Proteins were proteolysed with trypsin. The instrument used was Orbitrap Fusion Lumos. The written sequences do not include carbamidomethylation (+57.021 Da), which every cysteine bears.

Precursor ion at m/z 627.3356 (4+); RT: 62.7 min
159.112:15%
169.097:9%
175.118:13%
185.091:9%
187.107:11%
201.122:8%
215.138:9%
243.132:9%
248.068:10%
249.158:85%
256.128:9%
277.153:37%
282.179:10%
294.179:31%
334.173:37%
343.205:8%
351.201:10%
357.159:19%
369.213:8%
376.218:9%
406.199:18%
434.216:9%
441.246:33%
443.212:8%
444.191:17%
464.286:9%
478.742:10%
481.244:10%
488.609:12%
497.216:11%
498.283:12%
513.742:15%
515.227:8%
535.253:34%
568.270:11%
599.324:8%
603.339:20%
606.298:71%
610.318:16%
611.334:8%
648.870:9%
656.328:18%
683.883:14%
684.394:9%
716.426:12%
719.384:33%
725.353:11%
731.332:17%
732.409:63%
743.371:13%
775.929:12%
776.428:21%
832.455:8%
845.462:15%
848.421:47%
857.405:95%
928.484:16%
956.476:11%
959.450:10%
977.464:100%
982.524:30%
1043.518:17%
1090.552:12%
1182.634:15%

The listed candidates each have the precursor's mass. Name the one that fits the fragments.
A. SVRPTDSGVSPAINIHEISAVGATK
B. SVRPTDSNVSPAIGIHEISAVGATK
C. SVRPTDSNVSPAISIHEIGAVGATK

C, namely SVRPTDSNVSPAISIHEIGAVGATK. How many b and y ions match? 5 for A, 15 for B and 19 for C.

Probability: 0.99
Peak annotations:
a2	159.11
b2-H2O	169.10
b2	187.11
int SPA	256.13
int PAI	282.18
b3	343.21
int SPAI	369.21
y4	376.22
b9²⁺	478.74
y15³⁺	488.61
b10-NH3²⁺	513.74
y7	603.34
b12²⁺	606.30
b6	656.33
y14²⁺	683.88
y8	716.43
b7-H2O	725.35
y15²⁺	732.41
b7	743.37
y16²⁺	775.93
y16²⁺+i	776.43
y9	845.46
b8	857.41
a9	928.48
b9	956.48
y10	982.52
b10	1043.52
y12	1182.63